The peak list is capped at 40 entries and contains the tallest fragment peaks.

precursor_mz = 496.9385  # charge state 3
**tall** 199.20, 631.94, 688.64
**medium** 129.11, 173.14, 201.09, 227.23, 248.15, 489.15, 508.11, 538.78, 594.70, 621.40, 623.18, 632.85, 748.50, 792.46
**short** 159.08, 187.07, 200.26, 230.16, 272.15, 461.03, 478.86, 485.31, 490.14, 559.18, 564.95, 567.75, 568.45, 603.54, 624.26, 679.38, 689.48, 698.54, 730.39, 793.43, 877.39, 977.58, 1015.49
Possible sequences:
- LLGEVTKNDRDTK - 99%
Calculated mass: 1487.7944 Da | Error: -0.5 ppm | Share of listed intensity explained: 68% | Cleavages seen: 7 of 12
Matched peaks: 129.11 [y1-H2O], 199.20 [a2], 227.23 [b2], 230.16 [y2-H2O], 248.15 [y2], 489.15 [y8 2+], 538.78 [y9 2+], 594.70 [y10-H2O 2+ or y10-NH3 2+], 603.54 [y10 2+], 621.40 [b11 2+], 623.18 [y11-H2O 2+ or y11-NH3 2+], 631.94 [y11 2+], 679.38 [y12-H2O 2+], 688.64 [y12 2+], 730.39 [y6-H2O], 748.50 [y6], 977.58 [y8]

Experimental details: Biological source: Methylorubrum extorquens PA1. Sample details: strain: PA1; material: bacterial cells; setting: in planta (Arabidopsis thaliana phyllosphere). For digestion, trypsin was used. Acquisition: HCD on Orbitrap Fusion. Fragment tolerance: 0.5 m/z.